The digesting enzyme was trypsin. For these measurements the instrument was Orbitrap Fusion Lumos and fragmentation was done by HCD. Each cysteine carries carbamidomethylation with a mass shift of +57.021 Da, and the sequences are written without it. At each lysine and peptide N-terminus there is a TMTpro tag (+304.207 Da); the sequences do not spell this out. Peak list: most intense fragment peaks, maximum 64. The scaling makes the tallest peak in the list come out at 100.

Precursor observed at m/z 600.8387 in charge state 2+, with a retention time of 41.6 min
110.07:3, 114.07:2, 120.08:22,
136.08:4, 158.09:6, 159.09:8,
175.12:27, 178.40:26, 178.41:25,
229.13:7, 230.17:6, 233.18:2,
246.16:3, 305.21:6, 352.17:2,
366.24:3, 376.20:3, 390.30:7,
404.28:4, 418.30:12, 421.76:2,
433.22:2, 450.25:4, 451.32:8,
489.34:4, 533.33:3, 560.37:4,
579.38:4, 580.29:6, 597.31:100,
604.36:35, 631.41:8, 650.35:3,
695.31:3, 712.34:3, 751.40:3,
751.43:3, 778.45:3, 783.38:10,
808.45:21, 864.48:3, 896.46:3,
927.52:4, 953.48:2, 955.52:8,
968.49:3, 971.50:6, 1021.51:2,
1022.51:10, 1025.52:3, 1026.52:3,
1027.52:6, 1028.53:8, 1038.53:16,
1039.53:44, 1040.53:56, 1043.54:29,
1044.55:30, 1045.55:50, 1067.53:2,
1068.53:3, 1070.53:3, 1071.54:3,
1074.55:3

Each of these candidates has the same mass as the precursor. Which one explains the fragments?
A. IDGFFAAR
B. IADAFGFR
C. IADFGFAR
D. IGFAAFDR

Candidate C. Matched b and y ions per candidate: 6 for A, 7 for B, 12 for C and 3 for D.

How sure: 0.99
Fragment annotation: 120.08 is imm(F), 158.09 is y1-NH3, 175.12 is y1, 229.13 is y2-NH3, 246.16 is y2, 305.21 is tag ion, 352.17 is int FGF, 376.20 is y3-NH3, 390.30 is a1, 418.30 is b1, 433.22 is y4-NH3, 450.25 is y4, 489.34 is b2, 580.29 is y5-NH3, 597.31 is y5, 604.36 is b3, 695.31 is y6-NH3, 712.34 is y6, 751.43 is b4, 783.38 is y7, 808.45 is b5, 927.52 is a6, 955.52 is b6